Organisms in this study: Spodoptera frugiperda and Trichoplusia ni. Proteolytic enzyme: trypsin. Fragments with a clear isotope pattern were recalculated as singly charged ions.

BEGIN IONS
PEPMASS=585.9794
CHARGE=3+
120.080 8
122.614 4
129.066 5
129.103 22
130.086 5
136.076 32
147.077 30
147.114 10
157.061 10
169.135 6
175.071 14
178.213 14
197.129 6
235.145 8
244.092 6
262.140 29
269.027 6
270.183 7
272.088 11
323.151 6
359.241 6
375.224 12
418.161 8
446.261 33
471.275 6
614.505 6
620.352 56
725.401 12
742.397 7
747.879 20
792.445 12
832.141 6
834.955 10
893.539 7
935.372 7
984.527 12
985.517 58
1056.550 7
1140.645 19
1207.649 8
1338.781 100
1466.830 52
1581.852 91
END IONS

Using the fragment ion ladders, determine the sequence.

Neutral precursor mass: 1754.916 Da, from m/z 585.9794 at charge 3+.

Take water plus a proton (19.018) as the start and read the y series from the C-terminus:
y1 147.114: +128.096 = K
y2 262.140: +115.026 = D
y3 375.224: +113.084 = L/I
y4 446.261: +71.037 = A
y(n) 984.527: +538.266 = unidentified residues
y(n) 1140.645: +156.118 = R
y(n) 1338.781: +198.136 = a mass that would fit V + V
y(n) 1466.830: +128.049 = Q
y(n) 1581.852: +115.022 = D
Subtract the last y ion from the whole peptide (MH+): 174.07 = a mass that would fit S + S

b series from the N-terminal end, starting value H+ (1.007):
b2 175.071: +174.064 = a mass that would fit S + S
b4 418.161: +243.090 = a gap that may be D + Q, or E + N, or G + W (this step gives no order)

From these steps alone: [174.064 Da]DQ[198.136 Da]R[538.266 Da]ALDK. Read L as L or I.

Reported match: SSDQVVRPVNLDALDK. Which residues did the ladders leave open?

The gap of 174.064 is SS, calculated 174.064.
The gap of 198.136 is VV, calculated 198.137.
The gap of 538.266 is PVNLD, calculated 538.275.
Whole peptide: calculated 1754.916 Da, measured 1754.916.

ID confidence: near certain
Annotated peaks:
129.103: y1-H2O
130.086: y1-NH3
147.077: a2
147.114: y1
157.061: b2-H2O
169.135: internal-PV-CO
175.071: b2
197.129: internal-PV
244.092: internal-DQ
262.140: y2
272.088: b3-H2O
375.224: y3
418.161: b4
446.261: y4
620.352: y11++
725.401: y13-NH3++
834.955: y15++
984.527: y9
1140.645: y10
1338.781: y12
1466.830: y13
1581.852: y14